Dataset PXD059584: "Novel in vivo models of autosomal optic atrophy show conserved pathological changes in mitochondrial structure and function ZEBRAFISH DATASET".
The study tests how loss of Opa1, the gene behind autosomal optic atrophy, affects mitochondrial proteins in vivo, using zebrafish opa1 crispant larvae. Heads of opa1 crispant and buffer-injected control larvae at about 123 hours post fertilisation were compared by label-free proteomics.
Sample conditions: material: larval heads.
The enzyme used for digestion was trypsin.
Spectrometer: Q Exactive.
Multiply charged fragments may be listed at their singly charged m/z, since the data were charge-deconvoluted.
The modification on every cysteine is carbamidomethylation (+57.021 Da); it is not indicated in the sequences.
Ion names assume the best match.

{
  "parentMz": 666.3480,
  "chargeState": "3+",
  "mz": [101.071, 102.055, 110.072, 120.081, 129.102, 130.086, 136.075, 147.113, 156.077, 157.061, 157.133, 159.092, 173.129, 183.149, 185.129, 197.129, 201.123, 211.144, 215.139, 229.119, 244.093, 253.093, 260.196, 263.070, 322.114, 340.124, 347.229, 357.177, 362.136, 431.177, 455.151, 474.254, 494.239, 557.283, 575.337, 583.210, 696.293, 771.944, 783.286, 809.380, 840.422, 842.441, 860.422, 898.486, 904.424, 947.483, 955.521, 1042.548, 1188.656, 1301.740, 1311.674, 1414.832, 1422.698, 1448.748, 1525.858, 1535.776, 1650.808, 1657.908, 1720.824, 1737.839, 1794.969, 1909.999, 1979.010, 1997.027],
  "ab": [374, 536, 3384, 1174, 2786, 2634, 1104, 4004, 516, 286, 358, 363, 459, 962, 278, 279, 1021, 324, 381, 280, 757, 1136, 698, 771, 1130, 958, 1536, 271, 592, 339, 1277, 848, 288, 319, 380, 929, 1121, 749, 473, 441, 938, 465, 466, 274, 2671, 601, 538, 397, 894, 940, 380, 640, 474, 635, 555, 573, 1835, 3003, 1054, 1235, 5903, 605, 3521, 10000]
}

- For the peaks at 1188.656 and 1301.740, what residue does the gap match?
  gap=113.084; residue=leucine or isoleucine (L/I); residue mass=113.084

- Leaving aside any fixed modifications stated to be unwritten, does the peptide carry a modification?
  None.

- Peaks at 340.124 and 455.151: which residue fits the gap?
  Spacing 115.027 -> aspartate (D), residue mass 115.027.

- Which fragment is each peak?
  precursor = 1997.027 | y16 = 1794.969 | y1 = 147.113 | H immonium = 110.072 | y15 = 1657.908 | y1-H2O = 129.102 | y1-NH3 = 130.086 | b15 = 1650.808 | y3 = 347.229 | b4 = 455.151 | b16 = 1737.839 | DH internal = 253.093 | b3-H2O = 322.114 | b6 = 696.293 | b16-NH3 = 1720.824 | SL internal = 201.123 | b3 = 340.124 | y12 = 1301.740 | b5 = 583.210 | y11 = 1188.656 | DQ internal = 244.093 | y14^2 = 771.944 | y2 = 260.196 | y13 = 1414.832 | y17 = 1909.999 | b14 = 1535.776 | y14-NH3 = 1525.858 | b13 = 1422.698 | b16-H2O^2 = 860.422 | SL-CO internal = 173.129 | b7 = 809.380 | TL internal = 215.139 | y5 = 575.337 | Q immonium = 101.071 | IA-CO internal = 157.133 | DLDS internal = 431.177 | HDQI internal = 494.239 | DL internal = 229.119 | TL-H2O internal = 197.129 | IA internal = 185.129 | DQI internal = 357.177

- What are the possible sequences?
  SDHDQIIATLRGDLDSLK, probability 0.99